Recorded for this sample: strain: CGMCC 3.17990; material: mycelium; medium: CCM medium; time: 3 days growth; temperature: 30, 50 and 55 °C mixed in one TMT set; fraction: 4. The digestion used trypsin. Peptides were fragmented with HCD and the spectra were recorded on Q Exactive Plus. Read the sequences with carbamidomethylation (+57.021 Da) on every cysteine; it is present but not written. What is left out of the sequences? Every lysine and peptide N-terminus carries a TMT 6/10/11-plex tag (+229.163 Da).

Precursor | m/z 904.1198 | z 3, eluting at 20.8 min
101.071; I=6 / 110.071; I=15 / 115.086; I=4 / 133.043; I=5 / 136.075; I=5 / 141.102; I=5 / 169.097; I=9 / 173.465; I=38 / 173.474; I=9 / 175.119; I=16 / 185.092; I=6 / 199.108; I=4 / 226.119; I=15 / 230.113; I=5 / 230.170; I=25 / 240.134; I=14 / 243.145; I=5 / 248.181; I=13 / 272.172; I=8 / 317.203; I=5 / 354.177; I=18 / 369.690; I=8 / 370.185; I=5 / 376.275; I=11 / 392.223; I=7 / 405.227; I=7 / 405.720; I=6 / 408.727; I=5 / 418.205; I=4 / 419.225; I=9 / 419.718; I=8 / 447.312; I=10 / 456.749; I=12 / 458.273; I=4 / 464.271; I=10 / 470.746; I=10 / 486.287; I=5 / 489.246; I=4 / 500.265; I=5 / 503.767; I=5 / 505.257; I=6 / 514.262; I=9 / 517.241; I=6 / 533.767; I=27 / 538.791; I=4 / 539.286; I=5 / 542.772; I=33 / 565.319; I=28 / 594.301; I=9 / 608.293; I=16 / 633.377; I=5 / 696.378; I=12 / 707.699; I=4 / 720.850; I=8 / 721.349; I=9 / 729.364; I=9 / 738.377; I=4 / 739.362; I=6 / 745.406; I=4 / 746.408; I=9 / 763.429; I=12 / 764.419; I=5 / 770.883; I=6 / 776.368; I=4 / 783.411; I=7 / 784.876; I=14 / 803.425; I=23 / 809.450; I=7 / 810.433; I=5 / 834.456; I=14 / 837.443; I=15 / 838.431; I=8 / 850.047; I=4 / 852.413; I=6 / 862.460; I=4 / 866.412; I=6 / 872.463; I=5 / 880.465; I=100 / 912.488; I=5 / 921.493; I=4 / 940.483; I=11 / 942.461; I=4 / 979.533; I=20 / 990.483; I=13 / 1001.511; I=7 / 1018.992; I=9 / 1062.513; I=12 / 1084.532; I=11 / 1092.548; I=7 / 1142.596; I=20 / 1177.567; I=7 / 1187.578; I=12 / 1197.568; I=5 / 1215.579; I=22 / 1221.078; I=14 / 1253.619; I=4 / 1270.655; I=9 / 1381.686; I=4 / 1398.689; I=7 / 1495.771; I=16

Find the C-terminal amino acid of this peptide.
Arginine, i.e. R.

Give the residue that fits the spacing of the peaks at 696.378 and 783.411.
Taking the difference yields 87.033, in agreement with serine (S), residue mass 87.032.

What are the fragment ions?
{"y1": 175.119, "y2": 272.172, "y6": 696.378, "y7": 783.411, "y8": 880.465, "y9": 979.533, "y10": 1142.596, "y11": 1270.655, "y13": 1495.771, "b3": 486.287, "b5": 746.408, "b6": 803.425, "b7": 940.483, "b7++": 470.746, "b8++": 514.262, "b9": 1084.532, "b9++": 542.772, "b10": 1215.579, "b10++": 608.293, "b12++": 720.850, "b13++": 784.876, "b14++": 866.412, "y8-H2O": 862.460, "y11-NH3": 1253.619, "y12-NH3": 1381.686, "b8-H2O++": 505.257, "b9-H2O++": 533.767, "b10-H2O": 1197.568, "b13-NH3++": 776.368, "a7": 912.488, "a10": 1187.578, "int. PA-CO": 141.102, "int. PA": 169.097, "int. PS": 185.092, "int. PQ": 226.119, "int. PQQ": 354.177, "int. PQQY": 517.241, "immonium Q": 101.071, "immonium H": 110.071, "immonium Y": 136.075, "intact tag": 230.170, "b12++ iso1": 721.349}

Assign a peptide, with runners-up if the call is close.
AQGPYGHSGMPQQYVPSPAQQPR, probability 0.99

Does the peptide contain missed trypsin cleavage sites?
It has none.

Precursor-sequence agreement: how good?
A theoretical m/z of 904.1168 puts the error at +3.4 ppm.

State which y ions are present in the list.
y1, y2, y6, y7, y8, y9, y10, y11 and y13.

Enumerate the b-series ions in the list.
b3, b5, b6, b7, b8, b9, b10, b12, b13 and b14.